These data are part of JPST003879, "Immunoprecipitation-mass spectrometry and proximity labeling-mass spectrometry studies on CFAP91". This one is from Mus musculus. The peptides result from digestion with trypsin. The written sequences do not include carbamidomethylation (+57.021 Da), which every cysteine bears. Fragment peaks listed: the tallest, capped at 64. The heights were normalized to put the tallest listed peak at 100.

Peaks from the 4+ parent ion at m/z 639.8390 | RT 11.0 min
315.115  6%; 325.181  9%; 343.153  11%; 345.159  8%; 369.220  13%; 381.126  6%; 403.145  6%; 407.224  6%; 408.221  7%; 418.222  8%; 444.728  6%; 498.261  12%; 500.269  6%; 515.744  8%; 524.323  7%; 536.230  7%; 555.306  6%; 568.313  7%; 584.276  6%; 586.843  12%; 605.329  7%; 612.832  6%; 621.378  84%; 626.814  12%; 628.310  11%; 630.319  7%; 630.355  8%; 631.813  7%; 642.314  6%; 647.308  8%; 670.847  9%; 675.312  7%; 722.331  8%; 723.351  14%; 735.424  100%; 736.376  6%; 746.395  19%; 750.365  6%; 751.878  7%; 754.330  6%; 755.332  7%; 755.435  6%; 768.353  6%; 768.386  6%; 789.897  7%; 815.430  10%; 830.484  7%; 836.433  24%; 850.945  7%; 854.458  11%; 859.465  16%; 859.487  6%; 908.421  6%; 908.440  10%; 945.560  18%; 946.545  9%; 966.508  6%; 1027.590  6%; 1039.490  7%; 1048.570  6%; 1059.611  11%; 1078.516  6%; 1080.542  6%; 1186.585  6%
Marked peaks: 524.323 [y4], 621.378 [y5 +P], 735.424 [y6 +N], 945.560 [y8 +PL], 1059.611 [y9 +N], 630.355 [y11(2+) +AE], 751.878 [y13(2+) +EN], 403.145 [internal-SEGE]
Likeliest peptide: LSEGETIKPVENAENPLNPVIHR
Conf.: fairly confident, 90%
Modified residues: none
Precursor mass error: -2.9 ppm
Explained intensity: 34%
Bonds covered: 7 of 22
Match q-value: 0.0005
Taxon: Mus musculus
Neutral mass: 2555.327 Da